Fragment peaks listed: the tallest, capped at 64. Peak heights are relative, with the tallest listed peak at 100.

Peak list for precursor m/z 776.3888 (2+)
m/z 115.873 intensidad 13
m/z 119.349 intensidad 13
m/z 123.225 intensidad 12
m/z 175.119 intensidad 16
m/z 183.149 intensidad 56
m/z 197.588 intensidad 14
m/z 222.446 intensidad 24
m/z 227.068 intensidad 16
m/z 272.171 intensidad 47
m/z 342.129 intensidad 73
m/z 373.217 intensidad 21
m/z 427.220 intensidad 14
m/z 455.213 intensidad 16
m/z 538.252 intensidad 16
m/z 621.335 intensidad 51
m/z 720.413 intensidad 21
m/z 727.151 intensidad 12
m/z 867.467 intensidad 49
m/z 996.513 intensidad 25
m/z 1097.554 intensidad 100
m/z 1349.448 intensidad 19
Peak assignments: 1097.554 y9, 342.129 b3, 621.335 y5, 867.467 y7, 272.171 y2, 996.513 y8, 373.217 y3, 720.413 y6, 175.119 y1, 538.252 b5-H2O, 227.068 b2-H2O, 455.213 b4, 427.220 a4
Best match: [+42.0106]-SDPITEFVTFTPR
Match confidence: near certain, 99%
Competing matches: none in contention
Modified residues: acetylation on the N-terminus; Molecular formula: C71H106N16O23; Share of listed intensity explained: 74%; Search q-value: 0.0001; Precursor neutral mass: 1550.763 Da

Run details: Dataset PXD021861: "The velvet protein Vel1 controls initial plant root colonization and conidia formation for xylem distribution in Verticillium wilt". The sample was sourced from Verticillium dahliae JR2. The sample: strain: JR2; material: mycelium; medium: potato dextrose medium; time: 72 h growth; extract: GFP-Trap affinity pull-down. Proteolytic enzyme: trypsin. Mass spectrometer: Q Exactive HF. These are deconvoluted peaks, so an ion of higher charge, the precursor included, can appear at its 1+ m/z.